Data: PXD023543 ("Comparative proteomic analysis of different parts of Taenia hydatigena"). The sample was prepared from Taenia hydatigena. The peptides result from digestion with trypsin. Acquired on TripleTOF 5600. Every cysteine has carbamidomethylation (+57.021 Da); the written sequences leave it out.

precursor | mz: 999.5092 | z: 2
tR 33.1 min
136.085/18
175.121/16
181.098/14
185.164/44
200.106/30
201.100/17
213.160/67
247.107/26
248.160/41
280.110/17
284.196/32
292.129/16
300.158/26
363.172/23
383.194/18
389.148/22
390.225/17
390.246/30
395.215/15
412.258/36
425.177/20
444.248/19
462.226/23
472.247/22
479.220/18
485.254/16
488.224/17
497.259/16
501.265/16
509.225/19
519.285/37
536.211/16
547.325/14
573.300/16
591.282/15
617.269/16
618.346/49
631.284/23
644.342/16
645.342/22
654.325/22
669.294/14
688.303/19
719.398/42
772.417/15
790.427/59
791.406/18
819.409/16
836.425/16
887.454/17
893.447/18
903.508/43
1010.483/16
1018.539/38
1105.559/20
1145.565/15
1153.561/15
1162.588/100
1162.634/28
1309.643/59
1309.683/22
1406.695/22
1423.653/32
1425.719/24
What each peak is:
* 248.160 = y2 +TK
* 519.285 = y5 +EAA
* 618.346 = y6 +V
* 719.398 = y7 +T
* 790.427 = y8 +A
* 903.508 = y9 +L
* 1018.539 = y10 +D
* 1105.559 = y11 +S
* 1162.588 = y12 +G
* 1309.683 = y13 +F
* 213.160 = b2 +LV
* 284.196 = b3 +A
* 412.258 = b4 +Q
* 836.425 = b7 +YNF
* 893.447 = b8 +G
* 501.265 = y5-H2O
* 772.417 = y8-H2O
* 1145.565 = y12-NH3
* 1406.695 = y14-NH3
* 819.409 = b7-NH3
* 185.164 = a2
* 292.129 = internal-QY
* 425.177 = internal-YNF
Candidate: LVAQYNFGSDLATVEAATK
Reliability: 99%
Not ruled out: none
Formula: C89H140N22O30
Theoretical neutral mass: 1997.0106 Da
Share of listed intensity explained: 48%
Bonds covered: 13 of 18
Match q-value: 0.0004
Order not shown by the fragments: L1-V2, Y5-N6, E15-A17, T18-K19